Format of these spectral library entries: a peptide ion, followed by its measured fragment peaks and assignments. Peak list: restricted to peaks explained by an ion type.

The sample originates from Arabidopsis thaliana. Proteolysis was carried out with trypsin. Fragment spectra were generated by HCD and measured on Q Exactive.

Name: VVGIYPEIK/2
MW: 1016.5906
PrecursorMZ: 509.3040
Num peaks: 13
129.103 7 y1-H2O
136.076 14 immonium Y
147.113 8 y1
171.150 100 a2
199.145 25 b2
256.166 16 b3
260.197 23 y2
340.187 17 internal PEI
390.167 11 internal YPE
486.294 82 y4
649.358 31 y5
819.464 65 y7
918.533 8 y8
Probability correct: 0.99